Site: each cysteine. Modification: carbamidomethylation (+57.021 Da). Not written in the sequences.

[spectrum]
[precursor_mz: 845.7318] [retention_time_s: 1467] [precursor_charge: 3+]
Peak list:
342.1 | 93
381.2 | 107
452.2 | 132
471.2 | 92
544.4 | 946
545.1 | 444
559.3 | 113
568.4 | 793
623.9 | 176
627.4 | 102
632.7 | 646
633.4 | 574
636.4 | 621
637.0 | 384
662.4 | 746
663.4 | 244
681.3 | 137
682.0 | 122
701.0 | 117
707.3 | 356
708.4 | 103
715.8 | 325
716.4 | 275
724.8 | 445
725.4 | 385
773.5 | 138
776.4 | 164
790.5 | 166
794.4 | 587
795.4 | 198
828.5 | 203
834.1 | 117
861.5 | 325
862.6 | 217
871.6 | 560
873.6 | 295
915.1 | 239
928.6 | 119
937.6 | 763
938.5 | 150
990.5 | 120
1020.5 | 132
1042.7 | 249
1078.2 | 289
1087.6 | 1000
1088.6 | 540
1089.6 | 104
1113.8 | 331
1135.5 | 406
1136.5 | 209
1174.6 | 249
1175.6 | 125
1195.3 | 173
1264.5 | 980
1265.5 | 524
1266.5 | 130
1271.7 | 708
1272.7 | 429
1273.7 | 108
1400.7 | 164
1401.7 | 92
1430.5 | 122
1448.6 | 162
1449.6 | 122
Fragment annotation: 381.2 is y3+ +AYK; 452.2 is y4+ +A; 662.4 is y6+ +PI; 790.5 is y7+ +Q; 861.5 is y8+ +A; 990.5 is y9+ +E; 1087.6 is y10+ +P; 1174.6 is y11+ +S; 1271.7 is y12+ +P; 636.4 is y12++; 1400.7 is y13+ +E; 701.0 is y13++; 871.6 is y16++ +PED; 915.1 is y17++ +S; 707.3 is b5+; 794.4 is b6+ +S; 1020.5 is b8+ +PE; 1135.5 is b9+ +D; 568.4 is b9++; 1264.5 is b10+ +E; 632.7 is b10++; 681.3 is b11++ +P; 1448.6 is b12+ +S; 724.8 is b12++; 873.6 is b15++ +PEA; 937.6 is b16++ +Q; 1042.7 is b18++ +PI; 1078.2 is b19++ +A; 1113.8 is b20++ +A; 1195.3 is b21++ +Y; 627.4 is y12-H2O++; 776.4 is b6-H2O+; 715.8 is b12-H2O++; 928.6 is b16-H2O++; 544.4 is b4+ or y10++; 773.5 is b13++ or y7-NH3+; 663.4 is y6+ iso1; 708.4 is b5+ iso1; 795.4 is b6+ iso1; 862.6 is y8+ iso1; 1088.6 is y10+ iso1; 1136.5 is b9+ iso1; 1175.6 is y11+ iso1; 1265.5 is b10+ iso1; 1272.7 is y12+ iso1; 1401.7 is y13+ iso1; 1449.6 is b12+ iso1
Best hit: YSRHYSPEDEPSPEAQPIAAYK - very high
Chemical formula: C113H163N29O38; Mass error: +0.9 ppm; Explained intensity: 82%; Bond coverage: 15 of 21; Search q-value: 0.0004; Neutral mass: 2534.174 Da

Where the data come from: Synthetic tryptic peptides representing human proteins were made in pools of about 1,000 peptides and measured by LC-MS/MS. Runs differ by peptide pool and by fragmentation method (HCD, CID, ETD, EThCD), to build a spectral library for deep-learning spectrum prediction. Conditions of this sample: run type: standard; material: synthetic tryptic peptide pool. MS/MS on Orbitrap Fusion ETD, fragmentation by CID. Fragment masses are of low resolution, good to about 0.5 m/z. These are synthetic peptides, not a digest.